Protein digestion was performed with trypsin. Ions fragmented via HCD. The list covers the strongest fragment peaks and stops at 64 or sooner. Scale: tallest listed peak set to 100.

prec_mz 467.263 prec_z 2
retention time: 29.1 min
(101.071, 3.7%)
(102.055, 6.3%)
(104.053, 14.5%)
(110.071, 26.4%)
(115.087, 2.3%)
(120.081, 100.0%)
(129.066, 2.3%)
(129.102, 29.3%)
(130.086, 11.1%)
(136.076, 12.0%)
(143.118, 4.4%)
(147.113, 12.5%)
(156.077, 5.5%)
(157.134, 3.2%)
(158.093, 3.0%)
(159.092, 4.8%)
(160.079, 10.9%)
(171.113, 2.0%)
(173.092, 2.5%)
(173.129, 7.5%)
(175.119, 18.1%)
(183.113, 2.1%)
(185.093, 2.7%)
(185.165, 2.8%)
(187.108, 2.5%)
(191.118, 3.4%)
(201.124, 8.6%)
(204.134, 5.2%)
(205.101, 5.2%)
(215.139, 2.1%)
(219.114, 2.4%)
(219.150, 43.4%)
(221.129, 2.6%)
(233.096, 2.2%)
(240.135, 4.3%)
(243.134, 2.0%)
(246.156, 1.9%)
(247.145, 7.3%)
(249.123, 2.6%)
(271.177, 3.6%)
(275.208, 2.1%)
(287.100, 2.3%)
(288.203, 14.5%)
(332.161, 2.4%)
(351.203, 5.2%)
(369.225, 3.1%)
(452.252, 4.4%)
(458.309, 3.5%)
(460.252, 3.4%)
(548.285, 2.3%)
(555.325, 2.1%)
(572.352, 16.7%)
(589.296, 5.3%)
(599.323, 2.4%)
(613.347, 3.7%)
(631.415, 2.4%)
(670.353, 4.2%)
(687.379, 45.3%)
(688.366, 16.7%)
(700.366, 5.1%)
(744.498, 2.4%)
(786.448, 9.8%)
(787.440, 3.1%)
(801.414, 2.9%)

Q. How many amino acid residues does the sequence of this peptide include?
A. Length: 8 residues.

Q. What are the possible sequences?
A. FVDNGLLR (0.99)

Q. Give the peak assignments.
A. F immonium = 120.08 | y6 = 687.38 | a2 = 219.15 | y1 = 175.12 | y5 = 572.35 | y2 = 288.20 | y7 = 786.45 | b2 = 247.15 | int. GL-CO = 143.12 | y6-NH3 = 670.35 | y2-NH3 = 271.18 | y4 = 458.31 | y1-NH3 = 158.09 | int. DNG = 287.10 | y5-NH3 = 555.33 | int. GL = 171.11

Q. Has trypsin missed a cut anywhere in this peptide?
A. Missed cleavages: none.

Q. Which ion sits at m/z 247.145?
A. Identity of m/z 247.145: b2 - the first 2 residues (FV), charge 1+.